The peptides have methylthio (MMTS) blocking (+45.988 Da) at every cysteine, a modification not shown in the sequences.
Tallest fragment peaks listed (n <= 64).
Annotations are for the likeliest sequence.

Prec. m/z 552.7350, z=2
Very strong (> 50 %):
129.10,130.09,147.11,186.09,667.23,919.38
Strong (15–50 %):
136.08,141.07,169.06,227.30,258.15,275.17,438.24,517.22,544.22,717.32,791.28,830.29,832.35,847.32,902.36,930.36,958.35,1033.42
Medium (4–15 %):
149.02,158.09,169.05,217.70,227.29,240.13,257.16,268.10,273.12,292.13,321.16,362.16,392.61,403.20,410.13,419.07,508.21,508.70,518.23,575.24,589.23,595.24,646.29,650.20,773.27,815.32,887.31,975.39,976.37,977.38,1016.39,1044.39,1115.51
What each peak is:
y(1)	147.11
y(2)	275.17
y(3)	438.24
y(4)	575.24
y(6)	717.32
y(7)	832.35
y(8)	919.38
y(9)	1033.42
y(9) 2+	517.22
b(2)	186.09
b(3)	273.12
b(7)	667.23
b(8)	830.29
b(9)	958.35
y(1)-H2O	129.10
y(1)-NH3	130.09
y(2)-H2O	257.16
y(2)-NH3	258.15
y(7)-NH3	815.32
y(8)-NH3	902.36
y(9)-NH3	1016.39
y(9)-H2O 2+	508.21
y(9)-NH3 2+	508.70
b(2)-NH3	169.06
b(7)-NH3	650.20
a(2)	158.09
a(9)	930.36
p-NH3 2+	544.22
int(YQ)	292.13
imm(Y)	136.08
ID: ANSDAADYQK with a sodium ion in place of a proton (+21.982 Da) (unlocalised) - 0.90
Observed mass: 1103.455 Da

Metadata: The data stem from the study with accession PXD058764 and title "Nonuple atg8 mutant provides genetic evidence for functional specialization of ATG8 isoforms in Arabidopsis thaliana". Sample species: Arabidopsis thaliana. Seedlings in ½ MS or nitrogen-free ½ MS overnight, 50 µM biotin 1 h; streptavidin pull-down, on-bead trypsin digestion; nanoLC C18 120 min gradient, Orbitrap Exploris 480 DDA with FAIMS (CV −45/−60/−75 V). The sample: strain: Col-0; material: seedlings, 7-day-old; extract: streptavidin pull-down of biotinylated proteins, on-bead trypsin digest. Digested with trypsin. MS instrument: Orbitrap Exploris 480 | fragmentation: HCD.